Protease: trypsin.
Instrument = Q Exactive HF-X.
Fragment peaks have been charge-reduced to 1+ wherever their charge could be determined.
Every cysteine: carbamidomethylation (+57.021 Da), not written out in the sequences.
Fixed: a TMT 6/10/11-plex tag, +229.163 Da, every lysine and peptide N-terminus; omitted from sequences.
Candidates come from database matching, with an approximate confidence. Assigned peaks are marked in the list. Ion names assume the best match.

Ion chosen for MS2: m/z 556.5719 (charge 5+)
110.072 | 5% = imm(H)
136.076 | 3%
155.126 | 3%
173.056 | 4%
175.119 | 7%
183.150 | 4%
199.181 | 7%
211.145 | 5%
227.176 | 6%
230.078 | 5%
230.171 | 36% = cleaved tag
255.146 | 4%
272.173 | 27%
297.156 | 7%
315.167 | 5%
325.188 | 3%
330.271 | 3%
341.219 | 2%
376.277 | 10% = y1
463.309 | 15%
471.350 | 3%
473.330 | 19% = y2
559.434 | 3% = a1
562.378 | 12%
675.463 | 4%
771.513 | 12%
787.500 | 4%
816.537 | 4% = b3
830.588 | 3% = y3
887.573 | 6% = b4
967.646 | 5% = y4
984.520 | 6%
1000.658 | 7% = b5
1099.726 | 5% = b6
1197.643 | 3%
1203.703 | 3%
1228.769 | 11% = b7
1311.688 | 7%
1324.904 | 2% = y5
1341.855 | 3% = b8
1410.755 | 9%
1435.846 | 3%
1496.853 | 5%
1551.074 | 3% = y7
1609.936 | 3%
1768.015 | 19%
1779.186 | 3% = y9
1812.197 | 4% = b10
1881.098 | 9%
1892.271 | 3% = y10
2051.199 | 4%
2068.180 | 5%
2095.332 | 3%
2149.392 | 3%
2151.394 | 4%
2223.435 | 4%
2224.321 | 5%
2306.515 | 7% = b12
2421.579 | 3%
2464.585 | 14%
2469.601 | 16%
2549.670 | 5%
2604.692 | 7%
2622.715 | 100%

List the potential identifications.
{"KQTALVELLKHKPK": "very high"}

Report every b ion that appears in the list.
b3, b4, b5, b6, b7, b8, b10 and b12.

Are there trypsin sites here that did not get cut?
It contains 2, located after K1 and K10.

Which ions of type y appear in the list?
y1, y2, y3, y4, y5, y7, y9 and y10.

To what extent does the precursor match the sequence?
Compared with the calculated m/z (556.5719), the error amounts to -0.1 ppm.